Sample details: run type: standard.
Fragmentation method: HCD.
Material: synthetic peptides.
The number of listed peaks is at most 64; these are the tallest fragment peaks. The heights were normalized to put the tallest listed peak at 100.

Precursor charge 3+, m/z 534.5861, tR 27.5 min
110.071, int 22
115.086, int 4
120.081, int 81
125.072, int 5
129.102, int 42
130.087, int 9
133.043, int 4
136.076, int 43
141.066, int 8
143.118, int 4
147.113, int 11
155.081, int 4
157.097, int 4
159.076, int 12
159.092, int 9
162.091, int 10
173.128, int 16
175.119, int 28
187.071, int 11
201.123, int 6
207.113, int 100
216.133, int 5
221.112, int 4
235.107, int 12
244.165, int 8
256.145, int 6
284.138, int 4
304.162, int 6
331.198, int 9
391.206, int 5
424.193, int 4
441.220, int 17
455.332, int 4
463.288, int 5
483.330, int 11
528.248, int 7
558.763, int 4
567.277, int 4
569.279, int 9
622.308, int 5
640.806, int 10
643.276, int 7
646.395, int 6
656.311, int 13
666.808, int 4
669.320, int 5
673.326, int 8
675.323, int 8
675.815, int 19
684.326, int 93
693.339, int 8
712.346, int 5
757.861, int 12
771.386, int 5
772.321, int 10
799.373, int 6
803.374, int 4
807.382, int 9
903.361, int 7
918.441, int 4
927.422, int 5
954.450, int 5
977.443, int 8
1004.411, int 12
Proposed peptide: SFSFRSSFSQHER (confidence 99%)
PTMs: none; Chemical formula: C70H100N22O22; Share of listed intensity explained: 57%; Residues whose order the peaks leave open: none
Fragment ions:
immonium H: 110.071
immonium F: 120.081
y1+: 175.119
a2+: 207.113
y3++: 221.112
b2+: 235.107
y2+: 304.162
int(SFR): 391.206
y3-NH3+: 424.193
y3+: 441.220
y9-NH3++: 558.763
y9++: 567.277
y4+: 569.279
y10++: 640.806
y5+: 656.311
y11-H2O++: 675.323
y11-NH3++: 675.815
y11++: 684.326
b6+: 712.346
y12++: 757.861
b7+: 799.373
y6+: 803.374
y8+: 977.443